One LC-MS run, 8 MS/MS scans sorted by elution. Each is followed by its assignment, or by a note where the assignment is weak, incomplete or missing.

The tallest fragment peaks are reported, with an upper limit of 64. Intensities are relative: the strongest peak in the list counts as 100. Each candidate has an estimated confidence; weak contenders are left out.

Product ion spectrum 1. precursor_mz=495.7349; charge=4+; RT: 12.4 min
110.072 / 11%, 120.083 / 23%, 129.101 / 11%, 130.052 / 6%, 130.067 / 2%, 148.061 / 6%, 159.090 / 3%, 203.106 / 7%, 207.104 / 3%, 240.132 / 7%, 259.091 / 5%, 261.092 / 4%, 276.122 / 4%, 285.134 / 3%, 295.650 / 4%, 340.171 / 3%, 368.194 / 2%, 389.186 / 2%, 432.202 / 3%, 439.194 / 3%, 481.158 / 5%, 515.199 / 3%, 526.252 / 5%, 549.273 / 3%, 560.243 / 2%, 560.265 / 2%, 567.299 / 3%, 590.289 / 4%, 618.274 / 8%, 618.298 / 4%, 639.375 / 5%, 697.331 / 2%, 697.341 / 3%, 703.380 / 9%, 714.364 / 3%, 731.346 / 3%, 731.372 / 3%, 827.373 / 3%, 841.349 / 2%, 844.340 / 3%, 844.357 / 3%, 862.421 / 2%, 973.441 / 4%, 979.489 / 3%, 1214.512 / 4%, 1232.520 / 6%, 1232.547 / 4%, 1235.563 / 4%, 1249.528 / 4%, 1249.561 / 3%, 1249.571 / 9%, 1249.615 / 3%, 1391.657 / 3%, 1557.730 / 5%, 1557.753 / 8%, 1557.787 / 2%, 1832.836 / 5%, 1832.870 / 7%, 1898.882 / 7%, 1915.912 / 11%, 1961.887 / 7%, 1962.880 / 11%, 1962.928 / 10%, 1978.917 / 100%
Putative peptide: M(+15.99)QRWIMEKTAEHFQE [almost certain, 99%]
PTMs: oxidation on M1 | Molecular formula: C86H130N24O26S2 | Precursor error: +3.8 ppm | Matched intensity: 28% | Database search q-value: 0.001 | Precursor neutral mass: 1978.910 Da
Peak labels:
110.072,immonium H
120.083,immonium F
130.052,y1-H2O
148.061,y1
159.090,immonium W
259.091,y2-NH3
276.122,y2
389.186,internal MEK
432.202,b3
439.194,internal TAEH
560.243,y4
560.265,b8²⁺
590.289,a4
618.274,b4
731.372,b5
844.340,y7-NH3
862.421,b6
973.441,b7-H2O
1232.520,y10-NH3
1249.561,y10
1557.730,b12
1832.870,b14

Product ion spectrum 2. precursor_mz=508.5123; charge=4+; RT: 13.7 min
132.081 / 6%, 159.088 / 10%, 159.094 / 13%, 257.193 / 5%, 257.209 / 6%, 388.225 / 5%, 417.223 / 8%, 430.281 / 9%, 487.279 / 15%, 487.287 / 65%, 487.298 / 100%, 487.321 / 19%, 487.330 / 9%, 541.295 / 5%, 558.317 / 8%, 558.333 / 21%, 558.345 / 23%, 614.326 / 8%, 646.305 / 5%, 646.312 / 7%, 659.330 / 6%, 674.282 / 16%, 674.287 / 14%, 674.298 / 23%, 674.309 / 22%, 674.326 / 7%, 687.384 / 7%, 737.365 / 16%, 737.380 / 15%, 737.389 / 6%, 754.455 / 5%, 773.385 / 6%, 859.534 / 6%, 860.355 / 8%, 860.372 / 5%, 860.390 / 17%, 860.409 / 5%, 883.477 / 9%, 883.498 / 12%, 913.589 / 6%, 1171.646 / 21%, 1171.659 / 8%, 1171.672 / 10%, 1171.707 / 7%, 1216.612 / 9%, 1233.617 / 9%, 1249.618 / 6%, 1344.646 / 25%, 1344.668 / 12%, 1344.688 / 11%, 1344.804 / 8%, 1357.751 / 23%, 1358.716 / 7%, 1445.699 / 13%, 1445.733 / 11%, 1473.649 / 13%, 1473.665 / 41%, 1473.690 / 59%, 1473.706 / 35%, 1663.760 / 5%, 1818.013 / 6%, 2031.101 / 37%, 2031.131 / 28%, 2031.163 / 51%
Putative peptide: WRDSEWIRSQEAGGRVV [highly likely, 90%]
PTMs: none | Molecular formula: C88H135N29O27 | Precursor error: +5.8 ppm | Matched intensity: 29% | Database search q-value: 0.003 | Precursor neutral mass: 2030.020 Da
Peak labels:
159.094,immonium W
430.281,y4
487.298,y5
558.333,y6
674.287,b5
687.384,y7
860.372,b6
1171.659,y11
1344.646,b10
1357.751,y12
1445.699,a11
1473.690,b11

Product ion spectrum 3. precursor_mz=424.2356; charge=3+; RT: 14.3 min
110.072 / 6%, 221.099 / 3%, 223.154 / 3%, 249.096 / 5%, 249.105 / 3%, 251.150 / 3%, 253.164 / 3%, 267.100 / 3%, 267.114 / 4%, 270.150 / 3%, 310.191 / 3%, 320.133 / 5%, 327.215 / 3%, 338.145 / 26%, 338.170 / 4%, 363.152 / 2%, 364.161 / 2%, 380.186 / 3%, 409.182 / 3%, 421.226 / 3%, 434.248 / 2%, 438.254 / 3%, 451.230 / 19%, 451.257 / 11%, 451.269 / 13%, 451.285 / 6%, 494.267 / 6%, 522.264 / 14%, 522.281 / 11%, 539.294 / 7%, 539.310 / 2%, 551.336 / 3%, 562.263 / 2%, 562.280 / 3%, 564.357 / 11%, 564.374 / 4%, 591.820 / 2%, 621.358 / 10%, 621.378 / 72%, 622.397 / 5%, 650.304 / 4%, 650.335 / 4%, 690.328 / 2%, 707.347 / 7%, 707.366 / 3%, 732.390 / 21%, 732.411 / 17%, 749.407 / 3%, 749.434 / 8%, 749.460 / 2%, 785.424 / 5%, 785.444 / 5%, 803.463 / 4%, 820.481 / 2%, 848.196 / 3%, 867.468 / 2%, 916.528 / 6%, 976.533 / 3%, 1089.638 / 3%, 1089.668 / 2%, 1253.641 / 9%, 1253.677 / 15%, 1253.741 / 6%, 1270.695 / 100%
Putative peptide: AEHIAQGLRLY [almost certain, 99%]
PTMs: none | Molecular formula: C57H91N17O16 | Precursor error: +1.6 ppm | Matched intensity: 62% | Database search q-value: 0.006 | Precursor neutral mass: 1269.685 Da
Peak labels:
110.072,immonium H
251.150,internal HI
320.133,b3-H2O
327.215,internal GLR
338.145,b3
434.248,y3-NH3
451.230,b4
451.269,y3
522.264,b5
564.357,y4
591.820,y10-NH3²⁺
621.378,y5
650.335,b6
690.328,b7-NH3
707.347,b7
732.411,y6-NH3
749.434,y6
820.481,y7
916.528,y8-NH3
976.533,b9
1089.638,b10
1270.695,precursor

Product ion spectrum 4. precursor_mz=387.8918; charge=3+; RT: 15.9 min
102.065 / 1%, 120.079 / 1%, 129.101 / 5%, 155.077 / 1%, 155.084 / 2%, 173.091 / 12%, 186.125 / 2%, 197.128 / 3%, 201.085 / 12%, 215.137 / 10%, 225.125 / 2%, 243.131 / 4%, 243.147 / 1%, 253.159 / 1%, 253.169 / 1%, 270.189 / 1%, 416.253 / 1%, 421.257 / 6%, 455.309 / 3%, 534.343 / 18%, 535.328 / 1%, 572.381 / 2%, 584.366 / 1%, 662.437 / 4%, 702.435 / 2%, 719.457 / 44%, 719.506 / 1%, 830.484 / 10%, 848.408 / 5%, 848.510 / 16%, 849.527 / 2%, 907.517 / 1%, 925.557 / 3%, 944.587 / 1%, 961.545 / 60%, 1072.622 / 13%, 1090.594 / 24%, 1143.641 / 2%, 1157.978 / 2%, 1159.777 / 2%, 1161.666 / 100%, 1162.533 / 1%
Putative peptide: AELEGKLRVF [almost certain, 99%]
PTMs: none | Molecular formula: C53H88N14O15 | Precursor error: -1.5 ppm | Matched intensity: 62% | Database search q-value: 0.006 | Precursor neutral mass: 1160.654 Da
Peak labels:
120.079,immonium F
173.091,a2
201.085,b2
421.257,y3
455.309,internal GKLR
534.343,y4
662.437,y5
702.435,y6-NH3
719.457,y6
830.484,y7-H2O
848.510,y7
1072.622,y9-H2O
1161.666,precursor

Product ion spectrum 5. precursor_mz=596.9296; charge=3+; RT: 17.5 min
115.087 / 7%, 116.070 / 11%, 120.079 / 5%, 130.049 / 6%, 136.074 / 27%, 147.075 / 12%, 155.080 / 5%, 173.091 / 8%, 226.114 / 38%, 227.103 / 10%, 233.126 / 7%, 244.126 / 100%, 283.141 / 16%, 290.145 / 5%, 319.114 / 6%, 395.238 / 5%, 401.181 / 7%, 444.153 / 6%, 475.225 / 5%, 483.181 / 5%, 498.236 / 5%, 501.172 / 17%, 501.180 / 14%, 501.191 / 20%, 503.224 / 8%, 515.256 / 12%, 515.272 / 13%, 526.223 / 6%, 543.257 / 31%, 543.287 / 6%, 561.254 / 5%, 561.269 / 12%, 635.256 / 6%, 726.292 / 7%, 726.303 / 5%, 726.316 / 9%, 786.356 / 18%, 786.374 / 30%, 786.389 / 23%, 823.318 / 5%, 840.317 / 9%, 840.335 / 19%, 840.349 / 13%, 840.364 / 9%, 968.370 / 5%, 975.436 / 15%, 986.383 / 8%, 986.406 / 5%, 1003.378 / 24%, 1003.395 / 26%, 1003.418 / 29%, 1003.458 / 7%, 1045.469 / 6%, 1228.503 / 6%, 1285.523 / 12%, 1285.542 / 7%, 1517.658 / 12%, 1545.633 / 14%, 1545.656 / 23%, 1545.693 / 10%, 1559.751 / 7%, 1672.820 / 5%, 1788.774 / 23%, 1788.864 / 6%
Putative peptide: (-17.03)-QGPYPQEGYPQGPYPQ [highly likely, 90%]
PTMs: cyclisation to pyroglutamate on the N-terminus | Molecular formula: C83H109N19O26 | Precursor error: -6.8 ppm | Matched intensity: 45% | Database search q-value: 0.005 | Precursor neutral mass: 1787.767 Da
Peak labels:
130.049,y1-NH3
136.074,immonium Y
147.075,y1
227.103,y2-NH3
244.126,y2
283.141,internal PQG
498.236,a5
526.223,b5
543.257,internal PQGPY
561.269,y5
786.374,y7
823.318,b8-NH3
840.349,b8
986.383,b9-NH3
1003.418,b9
1228.503,b11
1285.542,b12
1517.658,a14
1545.656,b14
1788.774,precursor

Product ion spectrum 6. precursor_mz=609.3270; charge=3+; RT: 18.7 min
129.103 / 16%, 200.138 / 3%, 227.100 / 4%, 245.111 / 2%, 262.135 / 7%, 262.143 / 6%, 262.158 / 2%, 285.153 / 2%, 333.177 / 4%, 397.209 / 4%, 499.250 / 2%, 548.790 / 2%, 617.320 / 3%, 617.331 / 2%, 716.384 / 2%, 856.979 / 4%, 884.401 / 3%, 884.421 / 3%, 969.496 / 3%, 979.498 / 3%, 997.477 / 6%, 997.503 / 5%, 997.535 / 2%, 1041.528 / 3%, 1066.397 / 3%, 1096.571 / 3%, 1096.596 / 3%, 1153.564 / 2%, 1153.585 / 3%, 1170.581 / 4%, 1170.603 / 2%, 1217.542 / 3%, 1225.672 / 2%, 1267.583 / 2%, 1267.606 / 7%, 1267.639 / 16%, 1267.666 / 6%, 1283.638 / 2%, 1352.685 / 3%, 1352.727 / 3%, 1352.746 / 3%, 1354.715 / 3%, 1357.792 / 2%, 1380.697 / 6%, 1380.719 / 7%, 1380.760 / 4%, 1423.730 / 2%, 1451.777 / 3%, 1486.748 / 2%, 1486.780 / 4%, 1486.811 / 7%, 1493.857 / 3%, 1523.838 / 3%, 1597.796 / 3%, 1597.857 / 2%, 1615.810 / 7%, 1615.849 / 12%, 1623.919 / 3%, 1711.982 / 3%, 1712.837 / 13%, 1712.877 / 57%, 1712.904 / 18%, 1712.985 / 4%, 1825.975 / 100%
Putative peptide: IPEELDRGSLVGNLAKD [highly likely, 95%]
PTMs: none | Molecular formula: C78H132N22O28 | Precursor error: +0.6 ppm | Matched intensity: 26% | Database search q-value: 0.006 | Precursor neutral mass: 1824.959 Da
Peak labels:
245.111,y2-NH3
262.143,y2
285.153,internal GNL
333.177,y3
499.250,b9²⁺
617.320,y6
716.384,y7
969.496,a9
979.498,b9-H2O
997.503,b9
1380.719,b13
1486.780,y14
1597.796,y15-H2O
1615.810,y15
1712.877,y16

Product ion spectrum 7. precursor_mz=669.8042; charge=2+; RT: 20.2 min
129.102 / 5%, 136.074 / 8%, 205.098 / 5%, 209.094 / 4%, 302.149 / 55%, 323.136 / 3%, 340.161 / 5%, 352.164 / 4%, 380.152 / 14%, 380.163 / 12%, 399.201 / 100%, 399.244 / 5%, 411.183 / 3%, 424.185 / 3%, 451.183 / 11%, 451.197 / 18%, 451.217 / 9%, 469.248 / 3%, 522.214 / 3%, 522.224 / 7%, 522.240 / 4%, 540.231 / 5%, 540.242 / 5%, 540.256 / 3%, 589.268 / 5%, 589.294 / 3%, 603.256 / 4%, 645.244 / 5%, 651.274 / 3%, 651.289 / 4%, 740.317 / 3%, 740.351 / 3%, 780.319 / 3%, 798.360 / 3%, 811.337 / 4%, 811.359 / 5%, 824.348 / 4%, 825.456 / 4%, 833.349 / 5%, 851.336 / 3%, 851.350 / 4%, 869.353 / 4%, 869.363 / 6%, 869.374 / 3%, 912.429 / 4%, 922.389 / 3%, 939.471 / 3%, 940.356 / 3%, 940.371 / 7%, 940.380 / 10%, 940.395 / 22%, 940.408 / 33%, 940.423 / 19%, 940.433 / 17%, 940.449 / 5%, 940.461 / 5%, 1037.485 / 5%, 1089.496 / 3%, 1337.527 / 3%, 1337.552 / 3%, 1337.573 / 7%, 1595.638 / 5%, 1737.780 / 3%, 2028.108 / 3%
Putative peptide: EPGGGAAEEAAPPW [highly likely, 90%]
PTMs: none | Molecular formula: C59H83N15O21 | Precursor error: +3.8 ppm | Matched intensity: 49% | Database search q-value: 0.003 | Precursor neutral mass: 1337.594 Da
Peak labels:
205.098,y1
209.094,b2-H2O
302.149,y2
323.136,b4-H2O
340.161,internal PGGGA
380.152,b5-H2O
399.201,y3
451.197,b6-H2O
522.224,b7-H2O
540.242,b7
651.274,b8-H2O
780.319,b9-H2O
851.350,b10-H2O
869.363,b10
922.389,b11-H2O
940.395,b11
1037.485,y11-H2O

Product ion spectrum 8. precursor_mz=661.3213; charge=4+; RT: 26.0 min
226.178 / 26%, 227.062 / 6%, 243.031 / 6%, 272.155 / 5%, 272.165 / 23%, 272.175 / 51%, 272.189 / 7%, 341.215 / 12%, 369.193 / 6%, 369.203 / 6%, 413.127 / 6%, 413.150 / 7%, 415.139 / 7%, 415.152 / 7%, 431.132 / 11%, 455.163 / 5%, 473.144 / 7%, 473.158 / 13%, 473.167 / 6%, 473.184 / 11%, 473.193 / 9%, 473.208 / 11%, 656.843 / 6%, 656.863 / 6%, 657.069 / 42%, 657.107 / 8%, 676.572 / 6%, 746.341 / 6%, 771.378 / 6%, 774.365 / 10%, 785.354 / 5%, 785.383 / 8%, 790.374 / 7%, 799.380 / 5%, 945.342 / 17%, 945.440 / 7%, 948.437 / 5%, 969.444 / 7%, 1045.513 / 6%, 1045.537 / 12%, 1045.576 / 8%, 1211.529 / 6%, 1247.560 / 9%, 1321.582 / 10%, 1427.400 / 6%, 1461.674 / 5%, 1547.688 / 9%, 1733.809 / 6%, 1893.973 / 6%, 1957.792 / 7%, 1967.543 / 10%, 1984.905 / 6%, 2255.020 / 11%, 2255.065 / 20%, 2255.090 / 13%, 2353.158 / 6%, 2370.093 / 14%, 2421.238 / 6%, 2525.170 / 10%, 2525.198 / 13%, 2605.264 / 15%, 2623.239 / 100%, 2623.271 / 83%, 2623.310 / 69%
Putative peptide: unassigned
Precursor neutral mass: 2641.256 Da

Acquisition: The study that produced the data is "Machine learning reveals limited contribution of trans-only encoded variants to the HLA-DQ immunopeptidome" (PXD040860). The biological material was derived from Homo sapiens. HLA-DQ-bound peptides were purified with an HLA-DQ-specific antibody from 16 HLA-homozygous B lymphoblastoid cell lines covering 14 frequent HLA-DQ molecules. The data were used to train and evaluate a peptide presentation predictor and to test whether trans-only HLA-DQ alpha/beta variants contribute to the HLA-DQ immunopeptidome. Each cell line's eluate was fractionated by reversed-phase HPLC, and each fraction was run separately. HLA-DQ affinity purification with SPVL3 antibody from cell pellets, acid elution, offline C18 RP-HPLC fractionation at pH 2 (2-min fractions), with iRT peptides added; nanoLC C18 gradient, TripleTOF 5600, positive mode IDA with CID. Sample conditions: run type: fraction series; strain: IHW09090; material: HLA-homozygous B lymphoblastoid cells; medium: RPMI with 15% fetal bovine serum and sodium pyruvate; extract: HLA-DQ-bound peptides (SPVL3 antibody affinity eluate); fraction: RP-HPLC fraction 21. Take into account that no protease digestion was applied to these peptides. For these measurements the instrument was TripleTOF 5600.